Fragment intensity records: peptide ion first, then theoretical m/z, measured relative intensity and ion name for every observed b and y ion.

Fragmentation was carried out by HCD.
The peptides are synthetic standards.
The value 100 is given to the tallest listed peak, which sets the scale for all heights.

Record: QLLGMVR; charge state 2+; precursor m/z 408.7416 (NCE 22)
175.1190=10 [y1+]
242.1499=16 [b2+]
274.1874=21 [y2+]
288.1703=41 [y5++]
355.2340=6 [b3+]
405.2278=14 [y3+]
462.2493=100 [y4+]
575.3334=84 [y5+]
688.4174=4 [y6+]

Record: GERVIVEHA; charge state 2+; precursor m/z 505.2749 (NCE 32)
187.0713=2 [b2+]
227.1139=41 [y2+]
228.1161=3 [y4++]
278.1661=1 [b5++]
327.7003=1 [b6++]
343.1725=5 [b3+]
356.1565=7 [y3+]
392.2216=1 [b7++]
412.2429=4 [y7++]
442.2408=3 [b4+]
455.2249=4 [y4+]
460.7511=45 [b8++]
555.3250=12 [b5+]
568.3090=3 [y5+]
654.3933=24 [b6+]
667.3774=2 [y6+]
783.4359=100 [b7+]
823.4785=1 [y7+]
920.4948=1 [b8+]

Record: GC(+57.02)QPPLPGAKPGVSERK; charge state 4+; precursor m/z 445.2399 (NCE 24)
147.1128=1 [y1+]
218.0594=7 [b2+]
260.1479=1 [y4++]
303.2139=1 [y2+]
346.1180=4 [b3+]
375.8840=39 [y11+++]
386.7192=3 [y7++]
413.5787=1 [y12+++]
432.2565=1 [y3+]
443.1707=12 [b4+]
445.9296=3 [y13+++]
450.7667=1 [y8++]
478.2805=50 [y14+++]
486.2853=1 [y9++]
514.7960=6 [y10++]
519.2885=1 [y4+]
520.9667=1 [y15+++]
540.2235=19 [b5+]
563.3224=100 [y11++]
618.3569=1 [y5+]
619.8644=1 [y12++]
653.3076=4 [b6+]
668.3908=5 [y13++]
675.3784=1 [y6+]
772.4312=6 [y7+]
1028.5847=1 [y10+]

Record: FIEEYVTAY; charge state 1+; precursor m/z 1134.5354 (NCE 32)
182.0812=11 [y1+]
253.1183=10 [y2+]
261.1598=91 [b2+]
354.1660=10 [y3+]
390.2024=82 [b3+]
453.2344=1 [y4+]
519.2449=100 [b4+]
682.3083=22 [b5+]
781.3767=5 [b6+]
882.4244=2 [b7+]

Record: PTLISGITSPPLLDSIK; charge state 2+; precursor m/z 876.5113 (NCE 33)
147.1128=9 [y1+]
199.1077=40 [b2+]
260.1969=4 [y2+]
312.1918=89 [b3+]
347.2289=11 [y3+]
425.2758=21 [b4+]
462.2558=12 [y4+]
512.3079=10 [b5+]
569.3293=18 [b6+]
575.3399=14 [y5+]
682.4134=9 [b7+]
688.4240=3 [y6+]
783.4611=4 [b8+]
785.4767=11 [y7+]
870.4931=4 [b9+]
882.5295=100 [y8+]
969.5615=33 [y9+]
1070.6093=54 [y10+]
1183.6932=12 [y11+]
1240.7147=29 [y12+]
1327.7467=65 [y13+]
1440.8308=14 [y14+]

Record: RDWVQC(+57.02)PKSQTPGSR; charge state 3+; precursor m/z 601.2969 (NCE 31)
175.1190=12 [y1+]
259.1401=3 [y5++]
272.1353=13 [b2+]
343.1745=14 [b5++]
416.2252=37 [y4+]
423.1898=6 [b6++]
430.7329=4 [y8++]
458.2146=8 [b3+]
479.2592=31 [y9++]
517.2729=25 [y5+]
535.7637=3 [b8++]
557.2831=32 [b4+]
559.2746=12 [y10++]
579.2797=19 [b9++]
643.3090=7 [b10++]
645.3315=31 [y6+]
685.3416=66 [b5+]
693.8328=3 [b11++]
732.3635=100 [y7+]
765.8777=9 [y13++]
770.8699=3 [b13++]
814.3859=4 [b14++]
823.3912=9 [y14++]
845.3723=62 [b6+]
860.4584=11 [y8+]
957.5112=36 [y9+]
1070.5200=7 [b8+]
1117.5419=7 [y10+]

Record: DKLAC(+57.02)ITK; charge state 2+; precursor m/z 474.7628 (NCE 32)
147.1128=25 [y1+]
244.1292=31 [b2+]
248.1605=31 [y2+]
353.2018=1 [y6++]
357.2133=19 [b3+]
361.2445=12 [y3+]
401.7100=2 [b7++]
417.2493=26 [y7++]
428.2504=5 [b4+]
521.2752=22 [y4+]
588.2810=8 [b5+]
592.3123=80 [y5+]
701.3651=5 [b6+]
705.3964=100 [y6+]
802.4128=4 [b7+]

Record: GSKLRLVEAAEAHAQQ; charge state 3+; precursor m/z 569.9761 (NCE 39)
145.0608=19 [b2+]
147.0764=100 [y1+]
271.6741=59 [b5++]
273.1557=3 [b3+]
275.1350=14 [y2+]
328.2161=18 [b6++]
346.1721=7 [y3+]
377.7503=13 [b7++]
386.2398=10 [b4+]
442.2716=13 [b8++]
477.7902=23 [b9++]
483.2310=30 [y4+]
513.3087=25 [b10++]
542.3409=38 [b5+]
554.2681=23 [y5+]
577.8300=31 [b11++]
613.3486=22 [b12++]
655.4250=25 [b6+]
681.8781=10 [b13++]
683.3107=17 [y6+]
717.3966=6 [b14++]
718.3862=7 [y13++]
754.3478=18 [y7+]
754.4934=23 [b7+]
782.4337=3 [y14++]
825.3849=14 [y8+]
883.5359=40 [b8+]
954.5731=23 [b9+]
1025.6102=11 [b10+]
1154.6528=31 [b11+]
1225.6899=35 [b12+]

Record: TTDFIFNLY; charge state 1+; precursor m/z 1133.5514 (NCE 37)
182.0812=3 [y1+]
203.1026=19 [b2+]
295.1652=5 [y2+]
318.1296=100 [b3+]
465.1980=28 [b4+]
578.2820=6 [b5+]
725.3505=1 [b6+]

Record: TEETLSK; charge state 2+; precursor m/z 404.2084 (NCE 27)
147.1128=11 [y1+]
231.0975=44 [b2+]
234.1448=30 [y2+]
347.2289=12 [y3+]
353.6845=1 [y6++]
360.1401=5 [b3+]
448.2766=22 [y4+]
461.1878=1 [b4+]
577.3192=100 [y5+]
706.3618=45 [y6+]